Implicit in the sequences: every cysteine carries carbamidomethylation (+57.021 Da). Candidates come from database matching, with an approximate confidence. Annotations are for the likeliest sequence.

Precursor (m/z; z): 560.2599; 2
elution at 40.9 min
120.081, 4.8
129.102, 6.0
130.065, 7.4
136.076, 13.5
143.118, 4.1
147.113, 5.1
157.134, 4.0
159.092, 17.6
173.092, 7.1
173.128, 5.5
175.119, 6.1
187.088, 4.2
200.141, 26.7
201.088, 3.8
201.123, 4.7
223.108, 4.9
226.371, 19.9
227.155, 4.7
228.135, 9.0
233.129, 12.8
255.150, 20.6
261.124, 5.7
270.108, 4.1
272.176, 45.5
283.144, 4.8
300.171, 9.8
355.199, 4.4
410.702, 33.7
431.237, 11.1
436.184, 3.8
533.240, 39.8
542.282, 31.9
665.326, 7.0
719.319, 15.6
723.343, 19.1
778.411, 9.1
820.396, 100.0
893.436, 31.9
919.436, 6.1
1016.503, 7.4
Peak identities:
147.113  y1
436.184  y3
533.240  y4
719.319  y5
919.436  y7
201.088  b2
129.102  y1-H2O
270.108  b3-H2O
173.092  a2
159.092  immonium W
Best match: EASLWPCEK
Confidence: very high, 99%
Lower-ranked matches: none close
Molecular formula: C49H74N12O16S; Calculated mass: 1118.5066 Da; Error: -1.2 ppm; Backbone bonds with an ion: 5 of 8; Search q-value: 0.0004; Source protein: Zinc finger and BTB domain-containing protein 21 (ZBTB21, Q9ULJ3); Residues the ladder does not order: E1-A2, S3-L4, C7-E8

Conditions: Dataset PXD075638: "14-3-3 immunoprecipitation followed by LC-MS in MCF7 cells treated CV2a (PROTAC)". Sample from Homo sapiens. Pan-14-3-3 antibody immunoprecipitation from 1 mg lysate on protein A/G magnetic beads, on-bead trypsin digestion, C18 desalting; nanoLC C18 50 cm, 68 min gradient, Orbitrap Exploris 480, DDA HCD positive mode. Experimental condition: strain: MCF7; material: cells; extract: pan-14-3-3 immunoprecipitation. Digestion enzyme: trypsin. Setup: Orbitrap Exploris 480, HCD.